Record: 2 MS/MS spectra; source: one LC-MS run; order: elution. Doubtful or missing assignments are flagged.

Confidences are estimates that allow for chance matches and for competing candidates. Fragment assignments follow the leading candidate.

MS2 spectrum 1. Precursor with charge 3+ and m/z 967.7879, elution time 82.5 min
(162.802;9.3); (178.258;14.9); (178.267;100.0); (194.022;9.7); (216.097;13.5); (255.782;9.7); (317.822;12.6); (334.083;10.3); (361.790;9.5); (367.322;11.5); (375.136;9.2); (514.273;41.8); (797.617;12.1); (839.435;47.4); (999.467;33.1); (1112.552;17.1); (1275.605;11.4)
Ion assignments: y4 (514.273), y7 (839.435), y8 (999.467), y9 (1112.552), y10 (1275.605), b2 (216.097)
Likeliest peptide: SQMIYEIIDNSQGFYIC[+57.0215]PVEPQNR [0.90]
Modifications: carbamidomethylation on C17
Elemental formula: C127H193N33O41S2
Theoretical neutral mass: 2900.3473 Da
Observed mass: 2900.342 Da
Residues whose order the peaks leave open: S1-Q2, M3-F14, P18-E20, P21-R24

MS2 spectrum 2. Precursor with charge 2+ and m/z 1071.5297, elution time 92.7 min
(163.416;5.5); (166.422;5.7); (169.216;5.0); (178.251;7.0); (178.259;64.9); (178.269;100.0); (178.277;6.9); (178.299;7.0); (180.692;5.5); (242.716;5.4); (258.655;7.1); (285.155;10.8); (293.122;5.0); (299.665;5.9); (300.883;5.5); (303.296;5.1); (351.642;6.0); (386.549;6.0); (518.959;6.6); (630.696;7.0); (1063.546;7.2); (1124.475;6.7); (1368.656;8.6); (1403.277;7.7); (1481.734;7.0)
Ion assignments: y11 (1063.546), y14 (1368.656), y15 (1481.734), b3 (285.155)
Likeliest peptide: NAVTQFISSMSASADVLAMAK [0.60] / something unlisted [0.40]
Observed mass: 2141.045 Da

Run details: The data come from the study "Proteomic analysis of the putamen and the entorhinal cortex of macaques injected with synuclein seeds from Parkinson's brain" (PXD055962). Sample conditions: organism: Papio (baboon). Protein cleavage by trypsin. Fragmentation: HCD; instrument: Orbitrap Fusion Lumos.